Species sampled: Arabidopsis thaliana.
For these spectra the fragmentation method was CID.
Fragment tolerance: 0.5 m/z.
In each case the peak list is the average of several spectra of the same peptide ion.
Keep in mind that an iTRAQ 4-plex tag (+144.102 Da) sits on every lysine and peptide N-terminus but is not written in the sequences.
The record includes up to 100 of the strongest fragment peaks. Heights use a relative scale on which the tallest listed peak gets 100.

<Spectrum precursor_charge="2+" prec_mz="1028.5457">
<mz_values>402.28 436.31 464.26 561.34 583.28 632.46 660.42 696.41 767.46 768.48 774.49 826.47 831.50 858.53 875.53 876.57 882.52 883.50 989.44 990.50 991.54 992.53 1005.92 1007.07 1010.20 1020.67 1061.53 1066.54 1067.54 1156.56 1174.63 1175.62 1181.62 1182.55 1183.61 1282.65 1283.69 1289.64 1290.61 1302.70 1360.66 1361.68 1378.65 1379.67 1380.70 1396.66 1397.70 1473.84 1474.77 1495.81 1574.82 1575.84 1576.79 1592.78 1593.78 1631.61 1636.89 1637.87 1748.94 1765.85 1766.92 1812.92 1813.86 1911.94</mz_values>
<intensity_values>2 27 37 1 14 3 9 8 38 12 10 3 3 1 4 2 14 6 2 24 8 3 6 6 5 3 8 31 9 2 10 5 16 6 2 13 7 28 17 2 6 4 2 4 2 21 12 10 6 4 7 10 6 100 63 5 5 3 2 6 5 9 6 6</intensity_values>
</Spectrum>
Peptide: VGYPVNTDALDALYEK 0.99
Modified residues: only the fixed ones | Backbone bonds with an ion: 14 of 15 | Protein match: Dihydrolipoyllysine-residue acetyltransferase component 4 of pyruvate dehydrogenase complex, chloroplastic (LTA2, Q9SQI8) | Residues: 286-301
Explained peaks: {"y3 +YEK": 583.28, "y4 +L": 696.41, "y5 +A": 767.46, "y6 +D": 882.52, "y8 +AL": 1066.54, "y9 +D": 1181.62, "y10 +T": 1282.65, "y11 +N": 1396.66, "y12 +V": 1495.81, "y13 +P": 1592.78, "y15 +GY": 1812.92, "b3 +VGY": 464.26, "b4 +P": 561.34, "b5 +V": 660.42, "b6 +N": 774.49, "b7 +T": 875.53, "b8 +D": 990.50, "b9 +A": 1061.53, "b10 +L": 1174.63, "b11 +D": 1289.64, "b12 +A": 1360.66, "b13 +L": 1473.84, "b14 +Y": 1636.89, "b15 +E": 1765.85, "y2-H2O": 402.28, "y11-H2O": 1378.65, "y11-NH3": 1379.67, "y13-H2O": 1574.82, "y13-NH3": 1575.84, "b7-NH3": 858.53, "b10-H2O": 1156.56, "b15-NH3": 1748.94, "a3": 436.31, "a5": 632.46, "y5 isotope": 768.48, "b7 isotope": 876.57, "y6 isotope": 883.50, "b8 isotope": 991.54, "y8 isotope": 1067.54, "b10 isotope": 1175.62, "y9 isotope": 1182.55, "y10 isotope": 1283.69, "b11 isotope": 1290.61, "b12 isotope": 1361.68, "y11-NH3 isotope": 1380.70, "y11 isotope": 1397.70, "b13 isotope": 1474.77, "y13-NH3 isotope": 1576.79, "y13 isotope": 1593.78, "b14 isotope": 1637.87, "b15 isotope": 1766.92, "y15 isotope": 1813.86}